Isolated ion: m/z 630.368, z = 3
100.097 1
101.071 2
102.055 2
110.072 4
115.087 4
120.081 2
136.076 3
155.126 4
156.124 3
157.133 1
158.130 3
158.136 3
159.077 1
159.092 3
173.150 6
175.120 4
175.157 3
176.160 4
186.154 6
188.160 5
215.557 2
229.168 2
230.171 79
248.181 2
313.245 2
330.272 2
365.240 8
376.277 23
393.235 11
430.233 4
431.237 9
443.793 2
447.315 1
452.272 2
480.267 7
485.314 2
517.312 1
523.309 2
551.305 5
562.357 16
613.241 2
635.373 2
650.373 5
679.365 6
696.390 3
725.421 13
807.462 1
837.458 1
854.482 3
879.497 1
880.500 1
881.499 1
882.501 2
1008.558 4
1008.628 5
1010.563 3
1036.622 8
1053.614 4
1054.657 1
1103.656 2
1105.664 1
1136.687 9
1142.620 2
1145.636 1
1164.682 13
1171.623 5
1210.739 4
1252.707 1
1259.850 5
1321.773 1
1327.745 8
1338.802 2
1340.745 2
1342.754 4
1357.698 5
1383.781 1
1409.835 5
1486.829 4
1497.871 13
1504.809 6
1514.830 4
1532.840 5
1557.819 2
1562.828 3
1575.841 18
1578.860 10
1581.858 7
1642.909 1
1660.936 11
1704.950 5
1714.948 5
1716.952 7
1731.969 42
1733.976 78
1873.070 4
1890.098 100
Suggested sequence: [+229.1629]-YSAQK[+229.1629]QYWK[+229.1629], probability 0.99
Modified residues: a TMT 6/10/11-plex tag on the N-terminus, a TMT 6/10/11-plex tag on K5 and a TMT 6/10/11-plex tag on K9 | Calculated mass: 1888.0816 Da | Explained intensity: 33% | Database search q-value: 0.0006 | Neutral mass: 1888.082 Da
Peak labels: [(101.071, "immonium Q"), (136.076, "immonium Y"), (159.092, "immonium W"), (230.171, "whole tag"), (365.240, "a1"), (376.277, "y1"), (393.235, "b1"), (452.272, "a2"), (480.267, "b2"), (523.309, "a3"), (551.305, "b3"), (562.357, "y2"), (679.365, "b4"), (725.421, "y3"), (1008.628, "a5"), (1036.622, "b5"), (1136.687, "a6"), (1164.682, "b6"), (1210.739, "y5"), (1321.773, "y6-NH3"), (1327.745, "b7"), (1338.802, "y6"), (1409.835, "y7")]

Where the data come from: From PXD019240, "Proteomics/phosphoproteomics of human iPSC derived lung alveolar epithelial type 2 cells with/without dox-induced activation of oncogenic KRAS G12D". The analysed material came from Homo sapiens. Peptides were produced with trypsin as the protease. The measurements were made on Q Exactive HF-X. Where isotope peaks gave a fragment's charge, it was converted to its singly charged m/z.